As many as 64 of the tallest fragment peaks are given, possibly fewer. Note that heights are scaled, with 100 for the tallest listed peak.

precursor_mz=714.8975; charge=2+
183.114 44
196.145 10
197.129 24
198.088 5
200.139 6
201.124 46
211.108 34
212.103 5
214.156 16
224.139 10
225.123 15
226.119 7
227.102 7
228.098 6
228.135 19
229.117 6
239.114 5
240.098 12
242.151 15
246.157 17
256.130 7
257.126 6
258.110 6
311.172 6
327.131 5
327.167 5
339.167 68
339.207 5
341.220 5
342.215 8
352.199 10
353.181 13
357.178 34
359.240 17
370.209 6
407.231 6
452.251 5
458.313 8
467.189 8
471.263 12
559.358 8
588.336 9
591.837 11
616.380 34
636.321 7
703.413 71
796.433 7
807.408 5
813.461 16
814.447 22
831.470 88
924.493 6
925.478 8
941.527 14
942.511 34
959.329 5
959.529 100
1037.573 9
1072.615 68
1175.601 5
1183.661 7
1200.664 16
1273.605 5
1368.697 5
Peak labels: {"int. VQ-CO": 200.139, "a2": 201.124, "b2-H2O": 211.108, "int. QL-CO": 214.156, "int. VQ": 228.135, "b2": 229.117, "int. QL": 242.151, "y2": 246.157, "int. QQ": 257.126, "b3-H2O": 339.167, "int. VQL": 341.220, "y3-NH3": 342.215, "b3": 357.178, "y3": 359.240, "int. QLQ": 370.209, "y8-H2O++": 407.231, "b4-H2O": 452.251, "y4": 458.313, "y9-H2O++": 471.263, "y5": 559.358, "y11-H2O++": 591.837, "y6": 616.380, "y7": 703.413, "y8-H2O": 813.461, "y8-NH3": 814.447, "y8": 831.470, "y9-H2O": 941.527, "y9-NH3": 942.511, "y9": 959.529, "y10": 1072.615, "y11": 1200.664}
Interpretation: EVQLQQSGTVLAR, 0.99
Calculated monoisotopic mass: 1427.7732 Da | Precursor error: +5.0 ppm | Backbone bonds with an ion: 10 of 12 | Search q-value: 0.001

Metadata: Peptides were generated by digestion with trypsin. Instrument used: Q Exactive. Fragmentation used: HCD.